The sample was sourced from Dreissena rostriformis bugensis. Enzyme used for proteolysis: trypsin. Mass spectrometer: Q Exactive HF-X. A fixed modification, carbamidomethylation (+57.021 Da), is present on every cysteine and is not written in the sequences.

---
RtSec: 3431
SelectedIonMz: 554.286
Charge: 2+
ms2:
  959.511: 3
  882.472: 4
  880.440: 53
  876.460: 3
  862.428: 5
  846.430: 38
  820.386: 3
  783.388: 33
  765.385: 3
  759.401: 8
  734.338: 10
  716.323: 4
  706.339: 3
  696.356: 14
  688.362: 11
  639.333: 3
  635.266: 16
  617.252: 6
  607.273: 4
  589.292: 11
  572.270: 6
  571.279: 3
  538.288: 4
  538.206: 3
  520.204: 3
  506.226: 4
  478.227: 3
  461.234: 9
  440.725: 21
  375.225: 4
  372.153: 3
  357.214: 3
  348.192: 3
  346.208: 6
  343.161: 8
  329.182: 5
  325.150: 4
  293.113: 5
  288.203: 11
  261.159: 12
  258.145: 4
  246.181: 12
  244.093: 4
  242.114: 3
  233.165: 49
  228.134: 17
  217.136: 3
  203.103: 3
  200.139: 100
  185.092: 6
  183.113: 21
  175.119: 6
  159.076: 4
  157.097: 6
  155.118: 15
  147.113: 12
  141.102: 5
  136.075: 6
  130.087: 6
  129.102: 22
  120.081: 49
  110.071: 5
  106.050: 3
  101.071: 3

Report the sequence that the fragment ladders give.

The precursor appears at m/z 554.286 with charge 2+; its neutral mass is 1106.557 Da.

y series, reading in from the C-terminus, initial value water plus a proton (19.018):
y1 147.113: +128.095 = K
y2 246.181: +99.068 = V
y3 375.225: +129.044 = E
y4 538.288: +163.063 = Y
y5 639.333: +101.045 = T
y6 696.356: +57.023 = G
y7 783.388: +87.032 = S
y8 880.440: +97.052 = P
How far from the last y ion to MH+? 227.12 = maybe A + R, or L/I + N, or Q + V; order not shown

So far the sequence reads [227.12 Da]PSGTYEVK, with masses in place of the unread parts.

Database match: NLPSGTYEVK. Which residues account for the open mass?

NL weighs 227.127, for the gap of 227.12.
The whole peptide comes to 1106.561 Da, against 1106.557 measured.

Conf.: 99%
Interpreted peaks: 200.139 [a2] | 880.440 [y8] | 783.388 [y7] | 129.102 [y1-H2O] | 440.725 [y8 2+] | 228.134 [b2] | 635.266 [int. PSGTYE] | 696.356 [y6] | 246.181 [y2] | 147.113 [y1] | 343.161 [int. PSGT] | 136.075 [Y immonium] | 185.092 [int. PS] | 157.097 [int. PS-CO] | 130.087 [y1-NH3] | 862.428 [y8-H2O] | 293.113 [int. YE] | 538.288 [y4] | 159.076 [int. GT] | 375.225 [y3] | 716.323 [b7-NH3] | 506.226 [int. PSGTY] | 765.385 [y7-H2O] | 242.114 [int. PSG] | 639.333 [y5] | 357.214 [y3-H2O]